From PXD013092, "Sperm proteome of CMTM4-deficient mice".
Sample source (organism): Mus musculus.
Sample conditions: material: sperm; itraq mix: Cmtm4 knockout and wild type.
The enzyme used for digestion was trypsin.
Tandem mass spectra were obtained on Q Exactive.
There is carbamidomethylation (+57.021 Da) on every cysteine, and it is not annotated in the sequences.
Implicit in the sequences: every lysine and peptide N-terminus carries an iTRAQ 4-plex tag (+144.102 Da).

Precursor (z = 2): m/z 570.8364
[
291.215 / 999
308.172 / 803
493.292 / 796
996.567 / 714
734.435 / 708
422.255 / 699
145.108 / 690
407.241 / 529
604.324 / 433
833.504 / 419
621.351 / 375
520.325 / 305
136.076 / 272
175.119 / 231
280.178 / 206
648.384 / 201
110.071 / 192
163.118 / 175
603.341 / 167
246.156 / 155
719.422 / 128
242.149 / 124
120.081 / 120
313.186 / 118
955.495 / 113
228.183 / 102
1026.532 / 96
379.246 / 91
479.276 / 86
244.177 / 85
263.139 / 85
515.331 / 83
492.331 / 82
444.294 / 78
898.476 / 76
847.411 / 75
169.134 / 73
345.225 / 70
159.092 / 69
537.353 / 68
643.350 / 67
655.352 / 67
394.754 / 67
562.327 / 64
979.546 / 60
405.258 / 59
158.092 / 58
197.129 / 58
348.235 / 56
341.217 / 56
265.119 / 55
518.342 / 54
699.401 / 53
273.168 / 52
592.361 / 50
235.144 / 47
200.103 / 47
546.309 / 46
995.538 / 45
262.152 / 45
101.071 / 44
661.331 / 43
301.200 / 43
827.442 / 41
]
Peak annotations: 291.215 (y1+ +K) | 422.255 (y2+ +M) | 493.292 (y3+ +A) | 621.351 (y4+ +Q) | 734.435 (y5+ +L) | 833.504 (y6+ +V) | 308.172 (b1+ +Y) | 407.241 (b2+ +V) | 520.325 (b3+ +L) | 648.384 (b4+ +Q) | 719.422 (b5+ +A) | 603.341 (y4-H2O+) | 604.324 (y4-NH3+) | 280.178 (a1+) | 379.246 (a2+) | 492.331 (a3+) | 562.327 (prec-NH3++) | 200.103 (QA internal) | 242.149 (LQ internal) | 313.186 (LQA internal) | 341.217 (VLQ internal) | 101.071 (immonium Q) | 136.076 (immonium Y) | 145.108 (cleaved tag)
Ranking: {"YVLQAMK": "very high"}
Mods: only the fixed ones | Calculated monoisotopic mass: 1139.6616 Da | Mass error: -3.0 ppm | Backbone bonds with an ion: 6 of 6 | Protein match: Mitochondrial import inner membrane translocase subunit TIM14 (Dnajc19, Q9CQV7) | Neutral mass: 1139.658 Da | Order taken from the database: none